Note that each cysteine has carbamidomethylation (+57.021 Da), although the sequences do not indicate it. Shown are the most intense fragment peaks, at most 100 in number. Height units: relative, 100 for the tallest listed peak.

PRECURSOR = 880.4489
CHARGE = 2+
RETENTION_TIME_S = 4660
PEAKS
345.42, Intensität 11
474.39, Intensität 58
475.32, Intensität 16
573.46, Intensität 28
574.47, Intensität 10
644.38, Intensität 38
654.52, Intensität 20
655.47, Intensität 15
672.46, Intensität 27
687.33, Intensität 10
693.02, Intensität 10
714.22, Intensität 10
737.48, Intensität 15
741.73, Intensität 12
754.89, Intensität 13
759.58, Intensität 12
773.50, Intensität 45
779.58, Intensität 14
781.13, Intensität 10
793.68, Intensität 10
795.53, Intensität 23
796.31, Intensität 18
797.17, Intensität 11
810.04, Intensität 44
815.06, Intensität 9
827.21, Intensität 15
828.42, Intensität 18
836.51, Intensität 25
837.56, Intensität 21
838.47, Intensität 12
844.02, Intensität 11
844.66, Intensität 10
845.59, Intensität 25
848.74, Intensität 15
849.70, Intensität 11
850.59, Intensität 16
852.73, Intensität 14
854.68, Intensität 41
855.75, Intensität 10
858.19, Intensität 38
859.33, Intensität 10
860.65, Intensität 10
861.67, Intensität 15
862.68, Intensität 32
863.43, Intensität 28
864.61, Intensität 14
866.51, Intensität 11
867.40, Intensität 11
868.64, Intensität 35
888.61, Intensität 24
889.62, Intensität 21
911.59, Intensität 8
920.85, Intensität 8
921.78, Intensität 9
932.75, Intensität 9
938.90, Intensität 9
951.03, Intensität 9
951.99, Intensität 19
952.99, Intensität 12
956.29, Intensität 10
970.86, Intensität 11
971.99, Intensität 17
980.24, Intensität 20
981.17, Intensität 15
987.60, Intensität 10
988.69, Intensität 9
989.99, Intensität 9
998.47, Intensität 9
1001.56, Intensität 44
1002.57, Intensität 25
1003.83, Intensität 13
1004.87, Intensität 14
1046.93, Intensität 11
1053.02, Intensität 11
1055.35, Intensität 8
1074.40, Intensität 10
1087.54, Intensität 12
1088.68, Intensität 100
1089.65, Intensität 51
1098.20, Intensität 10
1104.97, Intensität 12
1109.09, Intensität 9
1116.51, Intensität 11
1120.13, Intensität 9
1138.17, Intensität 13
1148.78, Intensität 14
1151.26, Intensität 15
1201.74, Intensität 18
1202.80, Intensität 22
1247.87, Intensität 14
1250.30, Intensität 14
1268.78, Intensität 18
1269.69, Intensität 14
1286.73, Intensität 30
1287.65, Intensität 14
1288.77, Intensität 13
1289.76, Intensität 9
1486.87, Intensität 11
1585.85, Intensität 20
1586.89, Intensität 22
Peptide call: GLWDSLSIDEAVEAVR (0.99)
Modified residues: none; Theoretical neutral mass: 1758.8788 Da; Bond coverage: 13 of 15; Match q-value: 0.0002; From protein: PH domain leucine-rich repeat-containing protein phosphatase 1 (Phlpp1, Q8CHE4); Protein's organism: Mus musculus; Residues the ladder does not order: G1-L2, W3-D4
Annotated peaks:
  345.42 y3
  474.39 y4
  573.46 y5
  644.38 y6
  773.50 y7
  888.61 y8
  1001.56 y9
  1088.68 y10
  1201.74 y11
  1288.77 y12
  795.53 y14^2+
  672.46 b6
  759.58 b7
  987.60 b9
  1286.73 b12
  1486.87 b14
  1585.85 b15
  654.52 b6-H2O
  1268.78 b12-H2O
  475.32 y4 13C
  574.47 y5 13C
  1002.57 y9 13C
  1089.65 y10 13C
  1269.69 b12-H2O 13C
  1287.65 b12 13C
  1289.76 y12 13C
  1586.89 b15 13C

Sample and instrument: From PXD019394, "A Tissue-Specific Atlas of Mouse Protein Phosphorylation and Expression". Source organism: Mus musculus. The sample: run type: fraction series; material: brain; extract: whole proteome, in-gel tryptic digest; fraction: 3. The enzyme used for digestion was trypsin. Acquisition: CID on LTQ Orbitrap. MS2 resolution: low (0.5 m/z tolerance).